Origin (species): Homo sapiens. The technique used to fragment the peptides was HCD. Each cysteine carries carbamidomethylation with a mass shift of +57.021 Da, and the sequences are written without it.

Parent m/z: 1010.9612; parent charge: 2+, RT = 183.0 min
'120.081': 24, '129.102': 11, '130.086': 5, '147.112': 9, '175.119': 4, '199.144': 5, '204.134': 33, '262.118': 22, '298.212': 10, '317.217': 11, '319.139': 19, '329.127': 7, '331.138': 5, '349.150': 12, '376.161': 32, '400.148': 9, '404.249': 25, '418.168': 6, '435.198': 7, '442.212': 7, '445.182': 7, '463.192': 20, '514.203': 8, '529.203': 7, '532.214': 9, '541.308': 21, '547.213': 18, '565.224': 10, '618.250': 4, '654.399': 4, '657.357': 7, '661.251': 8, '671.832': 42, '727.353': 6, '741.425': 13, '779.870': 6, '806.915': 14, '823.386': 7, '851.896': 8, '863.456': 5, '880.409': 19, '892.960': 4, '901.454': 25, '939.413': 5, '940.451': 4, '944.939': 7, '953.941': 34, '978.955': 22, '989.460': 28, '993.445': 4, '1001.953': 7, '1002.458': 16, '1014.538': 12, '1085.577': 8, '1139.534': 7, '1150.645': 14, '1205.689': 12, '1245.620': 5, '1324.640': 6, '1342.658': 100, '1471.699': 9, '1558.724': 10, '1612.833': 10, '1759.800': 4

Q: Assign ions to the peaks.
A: 147.112 is y1 +K, 204.134 is y2 +G, 317.217 is y3 +I, 404.249 is y4 +S, 541.308 is y5 +H, 741.425 is y7 +SL, 901.454 is y8 +C, 1014.538 is y9 +L, 1085.577 is y10 +A, 1342.658 is y12 +PC, 671.832 is y12^2+, 1471.699 is y13 +E, 1558.724 is y14 +S, 779.870 is y14^2+, 823.386 is y15^2+ +S, 851.896 is y16^2+ +G, 1759.800 is y17 +G, 880.409 is y17^2+, 953.941 is y18^2+ +F, 262.118 is b2 +(+43.01)-AF, 319.139 is b3 +G, 376.161 is b4 +G, 463.192 is b5 +S, 129.102 is y1-H2O, 130.086 is y1-NH3, 1324.640 is y12-H2O, 727.353 is y13-H2O^2+, 944.939 is y18-H2O^2+, 445.182 is b5-H2O, 532.214 is b6-H2O, 661.251 is b7-H2O, 435.198 is a5, 1001.953 is precursor-H2O^2+, 1002.458 is precursor-NH3^2+, 329.127 is internal PCA, 349.150 is internal FGGS, 442.212 is internal PCAL, 120.081 is imm F

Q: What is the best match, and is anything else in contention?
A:
- (+43.01)-AFGGSSEPCALCSLHSIGK (0.99)